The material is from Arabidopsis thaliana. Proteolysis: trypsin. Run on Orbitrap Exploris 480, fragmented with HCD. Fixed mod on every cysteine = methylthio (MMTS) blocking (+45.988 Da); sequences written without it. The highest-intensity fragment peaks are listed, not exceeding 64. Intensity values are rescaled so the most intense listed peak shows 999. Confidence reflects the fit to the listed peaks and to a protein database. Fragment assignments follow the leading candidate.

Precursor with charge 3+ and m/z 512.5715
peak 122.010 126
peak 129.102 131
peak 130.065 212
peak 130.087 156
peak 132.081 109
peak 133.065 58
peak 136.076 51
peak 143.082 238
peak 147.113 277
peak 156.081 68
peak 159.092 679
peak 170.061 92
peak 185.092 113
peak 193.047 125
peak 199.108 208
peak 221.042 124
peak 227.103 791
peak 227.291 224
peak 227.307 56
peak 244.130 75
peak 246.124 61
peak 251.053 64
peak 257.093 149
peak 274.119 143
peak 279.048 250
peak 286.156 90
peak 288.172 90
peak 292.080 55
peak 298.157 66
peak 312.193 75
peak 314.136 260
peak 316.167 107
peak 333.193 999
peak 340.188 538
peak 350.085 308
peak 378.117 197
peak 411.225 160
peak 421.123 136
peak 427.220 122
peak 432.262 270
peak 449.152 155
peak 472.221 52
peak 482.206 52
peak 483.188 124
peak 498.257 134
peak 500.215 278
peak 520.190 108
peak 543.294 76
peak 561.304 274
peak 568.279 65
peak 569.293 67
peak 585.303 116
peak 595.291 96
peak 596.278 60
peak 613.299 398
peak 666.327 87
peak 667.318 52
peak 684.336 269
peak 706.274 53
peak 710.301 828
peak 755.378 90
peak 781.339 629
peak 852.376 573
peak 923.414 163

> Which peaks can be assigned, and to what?
ion	m/z
y1 +K	147.113
y2 +W	333.193
y3 +V	432.262
y4 +E	561.304
y5 +C	710.301
y6 +A	781.339
y7 +A	852.376
y8 +A	923.414
b2 +WS	274.119
b4 +PE	500.215
b5 +L	613.299
b6 +A	684.336
b7 +A	755.378
y1-H2O	129.102
y1-NH3	130.087
y2-NH3	316.167
y4-H2O	543.294
b4-H2O	482.206
b5-H2O	595.291
b6-H2O	666.327
a2	246.124
a4	472.221
a5	585.303
internal-AA	143.082
internal-SP	185.092
internal-AC-CO	193.047
internal-PE-CO	199.108
internal-AC	221.042
internal-PE	227.103
internal-CE-CO	251.053
internal-CE	279.048
internal-VW	286.156
internal-AAC	292.080
internal-SPE	314.136
internal-PEL	340.188
internal-ACE	350.085
internal-CEV	378.117
internal-PELA	411.225
internal-AACE	421.123
internal-SPEL	427.220
internal-ACEV	449.152
W immonium	159.092

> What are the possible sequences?
  WSPELAAACEVWK (confidence 0.99)

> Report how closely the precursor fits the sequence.
The expected m/z is 512.5722, making the error -1.4 ppm.